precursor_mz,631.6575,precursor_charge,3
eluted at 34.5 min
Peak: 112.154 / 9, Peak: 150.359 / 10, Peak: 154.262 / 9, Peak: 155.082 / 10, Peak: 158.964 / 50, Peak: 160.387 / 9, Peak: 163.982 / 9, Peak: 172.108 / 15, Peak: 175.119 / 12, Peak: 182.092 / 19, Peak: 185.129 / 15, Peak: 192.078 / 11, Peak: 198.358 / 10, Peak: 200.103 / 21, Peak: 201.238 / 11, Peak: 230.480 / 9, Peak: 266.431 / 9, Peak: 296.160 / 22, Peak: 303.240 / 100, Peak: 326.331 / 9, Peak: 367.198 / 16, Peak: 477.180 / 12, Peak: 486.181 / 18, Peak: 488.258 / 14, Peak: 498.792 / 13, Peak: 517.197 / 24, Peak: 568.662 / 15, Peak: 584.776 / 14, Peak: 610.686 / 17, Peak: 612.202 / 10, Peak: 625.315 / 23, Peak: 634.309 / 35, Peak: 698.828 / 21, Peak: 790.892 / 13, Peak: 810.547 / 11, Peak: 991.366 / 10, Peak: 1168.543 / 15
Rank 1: QAIAIEVNQDSVHQGQR (99%)
Mods: none; Chemical formula: C78H129N27O28; Theoretical neutral mass: 1891.9500 Da; Protein's organism: Synechocystis sp.; Residues whose order the peaks leave open: Q1-A2, A4-I5, N8-V12, Q14-Q16
Fragment matches:
172.108,a2
175.119,y1
182.092,b2-H2O
200.103,b2
296.160,b3-NH3
367.198,b4-NH3
488.258,y4
584.776,y10++
625.315,y5
634.309,y11++
698.828,y12++
790.892,y14++
1168.543,y10

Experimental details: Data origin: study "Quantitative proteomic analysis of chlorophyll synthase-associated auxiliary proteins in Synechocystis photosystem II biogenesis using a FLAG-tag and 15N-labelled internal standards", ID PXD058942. The material is from Synechocystis sp. PCC 6803. Thylakoid membranes solubilized with dodecyl-maltoside and glycol-diosgenin; anti-FLAG immunoaffinity purification of FLAG-ChlG; eluate spiked with 15N-labelled concatenated peptide standard; Lys-C/trypsin digestion; LC-MS/MS on Q Exactive HF. Sample details: strain: FLAG-ChlG/ΔchlG/ΔhliC; genotype: FLAG-tagged ChlG, chlG deletion, hliC knockout; material: thylakoid membranes; treatment: high light (300 µmol photons m-2 s-1); time: 2 h high light; medium: BG11; extract: anti-FLAG pulldown of FLAG-ChlG complexes. Enzyme: trypsin. Instrument | Q Exactive HF.